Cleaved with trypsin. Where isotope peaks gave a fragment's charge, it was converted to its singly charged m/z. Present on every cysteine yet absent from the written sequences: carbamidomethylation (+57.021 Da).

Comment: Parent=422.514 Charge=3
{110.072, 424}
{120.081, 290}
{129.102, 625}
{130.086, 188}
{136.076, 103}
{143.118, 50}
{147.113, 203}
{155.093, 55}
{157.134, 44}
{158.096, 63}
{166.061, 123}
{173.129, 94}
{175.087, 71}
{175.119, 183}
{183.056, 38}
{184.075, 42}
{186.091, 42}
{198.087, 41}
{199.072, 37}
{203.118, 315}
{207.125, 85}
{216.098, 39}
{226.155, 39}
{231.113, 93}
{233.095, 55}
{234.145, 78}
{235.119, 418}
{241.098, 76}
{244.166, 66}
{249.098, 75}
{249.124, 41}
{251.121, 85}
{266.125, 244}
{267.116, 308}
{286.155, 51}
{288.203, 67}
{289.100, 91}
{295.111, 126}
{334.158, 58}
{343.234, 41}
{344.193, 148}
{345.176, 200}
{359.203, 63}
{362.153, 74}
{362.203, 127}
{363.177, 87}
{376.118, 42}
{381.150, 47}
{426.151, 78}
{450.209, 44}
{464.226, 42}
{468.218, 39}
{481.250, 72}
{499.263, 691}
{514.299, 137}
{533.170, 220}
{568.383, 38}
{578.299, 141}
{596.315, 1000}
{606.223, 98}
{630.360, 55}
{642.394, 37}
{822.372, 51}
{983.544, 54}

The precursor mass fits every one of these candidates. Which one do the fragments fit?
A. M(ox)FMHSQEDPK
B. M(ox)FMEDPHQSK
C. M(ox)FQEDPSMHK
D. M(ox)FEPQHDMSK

B
Matches (b and y ions) = 4 for A, 7 for B, 2 for C and 3 for D.

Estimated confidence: 98%
Marked peaks:
147.113	y1+
234.145	y2+
362.203	y3+
499.263	y4+
596.315	y5+
295.111	b2+
426.151	b3+
129.102	y1-H2O+
130.086	y1-NH3+
344.193	y3-H2O+
345.176	y3-NH3+
481.250	y4-H2O+
578.299	y5-H2O+
822.372	y7-H2O+
231.113	b2-CH4SO+
362.153	b3-CH4SO+
606.223	b5-CH4SO+
267.116	a2+
198.087	QS-H2O internal
207.125	PH-CO internal
216.098	QS internal
235.119	PH internal
266.125	HQ internal
363.177	PHQ internal
376.118	MED internal
450.209	PHQS internal
110.072	Imm-H
120.081	Imm-F